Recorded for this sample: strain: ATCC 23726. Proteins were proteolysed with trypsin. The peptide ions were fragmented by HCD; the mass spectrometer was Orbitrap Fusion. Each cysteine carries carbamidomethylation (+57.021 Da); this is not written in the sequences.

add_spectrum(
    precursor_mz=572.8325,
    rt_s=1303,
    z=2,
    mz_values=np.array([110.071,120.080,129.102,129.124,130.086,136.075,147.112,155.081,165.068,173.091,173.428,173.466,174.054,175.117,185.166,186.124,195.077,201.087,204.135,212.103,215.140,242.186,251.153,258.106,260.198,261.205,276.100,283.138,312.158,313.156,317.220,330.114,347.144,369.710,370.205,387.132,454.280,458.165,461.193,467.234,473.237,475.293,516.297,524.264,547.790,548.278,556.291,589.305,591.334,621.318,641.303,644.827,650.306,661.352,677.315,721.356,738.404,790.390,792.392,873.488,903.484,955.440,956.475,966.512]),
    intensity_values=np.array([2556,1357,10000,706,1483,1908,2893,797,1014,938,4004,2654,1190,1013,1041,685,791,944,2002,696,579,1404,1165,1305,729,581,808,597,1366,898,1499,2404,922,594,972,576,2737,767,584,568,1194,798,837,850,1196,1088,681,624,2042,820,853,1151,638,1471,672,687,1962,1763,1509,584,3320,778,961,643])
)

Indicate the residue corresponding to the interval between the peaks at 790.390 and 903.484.
A residue mass of 113.084, that of leucine or isoleucine (L/I), matches the observed gap of 113.094.

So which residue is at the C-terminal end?
K, that is, lysine.

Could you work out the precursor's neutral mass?
That works out to 1143.650 Da: (m/z − 1.00728) × 2.

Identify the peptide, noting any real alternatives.
#1 LKIEGETNLK [99%]

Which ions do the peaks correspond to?
129.10,y1-H2O
130.09,y1-NH3
147.11,y1
242.19,b2
260.20,y2
475.29,y4
516.30,y9++
661.35,y6
790.39,y7
903.48,y8
Probably co-isolated: EAM(ox)QM(ox)GAEVFHHLGK [z=3] - b2 201.09, y2 204.14, y3 317.22, y4 454.28, y5 591.33, y6 738.40